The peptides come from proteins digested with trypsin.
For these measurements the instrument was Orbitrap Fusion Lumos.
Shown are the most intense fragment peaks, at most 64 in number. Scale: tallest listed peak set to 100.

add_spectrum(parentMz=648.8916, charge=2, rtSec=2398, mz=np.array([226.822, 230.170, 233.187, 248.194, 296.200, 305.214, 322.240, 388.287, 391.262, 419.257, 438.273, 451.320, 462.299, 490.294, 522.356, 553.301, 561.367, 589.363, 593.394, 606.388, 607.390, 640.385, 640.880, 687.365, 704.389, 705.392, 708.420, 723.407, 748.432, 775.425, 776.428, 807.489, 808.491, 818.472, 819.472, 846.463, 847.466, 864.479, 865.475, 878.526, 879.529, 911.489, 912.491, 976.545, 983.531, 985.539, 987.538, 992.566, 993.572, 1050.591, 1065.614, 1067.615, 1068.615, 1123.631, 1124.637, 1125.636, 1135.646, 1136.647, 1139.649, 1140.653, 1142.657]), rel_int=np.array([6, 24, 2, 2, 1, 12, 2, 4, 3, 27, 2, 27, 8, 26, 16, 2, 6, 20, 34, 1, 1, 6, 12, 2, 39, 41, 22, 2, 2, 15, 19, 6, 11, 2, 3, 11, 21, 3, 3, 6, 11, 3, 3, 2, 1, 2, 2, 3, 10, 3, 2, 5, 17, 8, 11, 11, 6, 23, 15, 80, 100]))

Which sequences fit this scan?
(tmtpro)-NAVDAAK(tmtpro)
Confidence: 0.99

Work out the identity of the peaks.
* 451.320 = y1
* 522.356 = y2
* 593.394 = y3
* 708.420 = y4
* 807.489 = y5
* 878.526 = y6
* 419.257 = b1
* 490.294 = b2
* 589.363 = b3
* 704.389 = b4
* 775.425 = b5
* 846.463 = b6
* 687.365 = b4-NH3
* 391.262 = a1
* 462.299 = a2
* 561.367 = a3
* 818.472 = a6
* 305.214 = cleaved tag

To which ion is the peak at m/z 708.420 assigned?
m/z 708.420 is y4: the last 4 residues (DAAK), charge 1+.

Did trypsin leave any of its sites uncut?
No, none.